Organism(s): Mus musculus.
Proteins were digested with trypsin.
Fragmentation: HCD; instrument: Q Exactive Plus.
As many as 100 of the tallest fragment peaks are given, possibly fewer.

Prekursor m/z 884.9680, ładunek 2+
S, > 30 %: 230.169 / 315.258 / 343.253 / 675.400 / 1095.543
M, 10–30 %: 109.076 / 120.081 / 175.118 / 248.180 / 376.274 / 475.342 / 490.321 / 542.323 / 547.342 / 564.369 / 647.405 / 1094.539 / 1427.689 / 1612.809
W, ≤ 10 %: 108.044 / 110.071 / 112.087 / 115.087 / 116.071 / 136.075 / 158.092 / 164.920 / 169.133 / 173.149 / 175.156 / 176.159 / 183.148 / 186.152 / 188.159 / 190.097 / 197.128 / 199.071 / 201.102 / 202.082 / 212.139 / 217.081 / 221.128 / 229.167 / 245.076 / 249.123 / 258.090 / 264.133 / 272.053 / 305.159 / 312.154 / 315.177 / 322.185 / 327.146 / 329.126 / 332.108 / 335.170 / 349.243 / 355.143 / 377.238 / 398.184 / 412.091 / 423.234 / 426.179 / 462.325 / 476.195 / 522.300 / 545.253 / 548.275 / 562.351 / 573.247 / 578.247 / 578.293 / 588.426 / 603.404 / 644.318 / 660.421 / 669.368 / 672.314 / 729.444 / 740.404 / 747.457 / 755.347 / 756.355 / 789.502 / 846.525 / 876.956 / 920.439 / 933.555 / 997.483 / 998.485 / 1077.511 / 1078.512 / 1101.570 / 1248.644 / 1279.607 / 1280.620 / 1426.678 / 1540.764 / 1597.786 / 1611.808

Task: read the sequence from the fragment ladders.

The precursor at m/z 884.9680, charge 2+, has a neutral mass of 1767.921 Da.

Starting from water plus a proton (19.018), the y series reads from the C-terminus:
y1 175.118: +156.100 = R
y2 322.185: +147.067 = F
y3 423.234: +101.049 = T
y4 522.300: +99.066 = V
y5 669.368: +147.068 = F
y6 740.404: +71.036 = A
y8 997.483: +257.079 = tentatively C(+57.02) + P, order unknown
y9 1094.539: +97.056 = P
y11 1279.607: +185.068 = tentatively A + N, or G + Q, order unknown
y12 1426.678: +147.071 = F
Remaining mass between the last y ion and MH+: 342.25 = L/I with the terminal +229.16

b series, read from the N-terminus, beginning at a proton (1.007):
b1 343.253: +342.246 = L/I with the terminal +229.16
b2 490.321: +147.068 = F
b3 547.342: +57.021 = G
b4 675.400: +128.058 = Q

Result: [TMT6plex]-LFGQP[gap 257.079]AFVTFR, incomplete where a mass is shown. L = Leu or Ile.

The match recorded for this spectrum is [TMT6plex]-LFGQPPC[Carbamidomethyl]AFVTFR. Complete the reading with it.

257.079 = PC[Carbamidomethyl] (calculated 257.083)
The whole peptide comes to 1767.933 Da, against 1767.921 measured.

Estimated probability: 0.99
Fragment annotation: 230.17 (whole tag), 343.25 (b1), 675.40 (b4), 315.26 (a1), 175.12 (y1), 490.32 (b2), 647.41 (a4), 1094.54 (y9), 547.34 (b3), 120.08 (F immonium), 462.33 (a2), 573.25 (internal PPC[Carbamidomethyl]AF), 426.18 (internal PPC[Carbamidomethyl]A), 355.14 (internal PPC[Carbamidomethyl]), 158.09 (y1-NH3), 305.16 (y2-NH3), 329.13 (internal PC[Carbamidomethyl]A), 998.49 (y8+i), 672.31 (internal PPC[Carbamidomethyl]AFV), 997.48 (y8), 1426.68 (y12), 423.23 (y3), 476.20 (internal PC[Carbamidomethyl]AF), 1279.61 (y11), 112.09 (R-NH3 immonium), 1077.51 (y9-NH3), 669.37 (y5), 322.19 (y2), 740.40 (y6), 522.30 (y4)